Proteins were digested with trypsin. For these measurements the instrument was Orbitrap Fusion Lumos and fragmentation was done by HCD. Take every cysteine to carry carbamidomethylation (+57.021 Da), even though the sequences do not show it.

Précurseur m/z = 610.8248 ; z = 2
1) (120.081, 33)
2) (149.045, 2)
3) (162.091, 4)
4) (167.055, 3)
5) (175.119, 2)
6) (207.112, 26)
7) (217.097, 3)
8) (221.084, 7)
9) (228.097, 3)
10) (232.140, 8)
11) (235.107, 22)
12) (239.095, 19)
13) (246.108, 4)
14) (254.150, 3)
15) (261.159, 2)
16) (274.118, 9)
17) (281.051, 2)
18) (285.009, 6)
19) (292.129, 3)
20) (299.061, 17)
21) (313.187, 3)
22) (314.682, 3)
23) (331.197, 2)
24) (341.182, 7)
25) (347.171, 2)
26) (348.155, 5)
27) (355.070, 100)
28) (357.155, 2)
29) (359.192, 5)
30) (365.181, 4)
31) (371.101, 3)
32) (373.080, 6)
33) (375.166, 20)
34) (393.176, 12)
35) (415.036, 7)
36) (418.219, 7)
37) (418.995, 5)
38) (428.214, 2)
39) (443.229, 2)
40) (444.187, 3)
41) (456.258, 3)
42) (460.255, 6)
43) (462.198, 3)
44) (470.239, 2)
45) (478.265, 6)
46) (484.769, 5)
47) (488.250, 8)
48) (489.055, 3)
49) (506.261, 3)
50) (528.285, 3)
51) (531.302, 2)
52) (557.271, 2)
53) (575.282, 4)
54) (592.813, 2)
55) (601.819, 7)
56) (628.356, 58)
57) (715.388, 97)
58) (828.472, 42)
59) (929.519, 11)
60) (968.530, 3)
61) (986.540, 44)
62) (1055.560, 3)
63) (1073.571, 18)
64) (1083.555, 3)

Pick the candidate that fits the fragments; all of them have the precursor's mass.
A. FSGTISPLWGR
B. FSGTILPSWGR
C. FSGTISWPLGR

A - FSGTISPLWGR. Ion types: b and y; matched: 15 for A, 12 for B and 13 for C.

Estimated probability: 0.99
What each peak is:
120.081,Imm-F
175.119,y_1
207.112,a_2
217.097,b_2-H2O
228.097,int(SGT-H2O)
232.140,y_2
235.107,b_2
246.108,int(SGT)
274.118,b_3-H2O
292.129,b_3
314.682,y_5(2+)
359.192,int(SGTI)
365.181,a_4
375.166,b_4-H2O
393.176,b_4
418.219,y_3
456.258,y_8-H2O(2+)
478.265,a_5
484.769,y_9-H2O(2+)
488.250,b_5-H2O
506.261,b_5
528.285,y_10-H2O(2+)
531.302,y_4
575.282,b_6-H2O
601.819,prec-H2O(2+)
628.356,y_5
715.388,y_6
828.472,y_7
929.519,y_8
968.530,y_9-H2O
986.540,y_9
1055.560,y_10-H2O
1073.571,y_10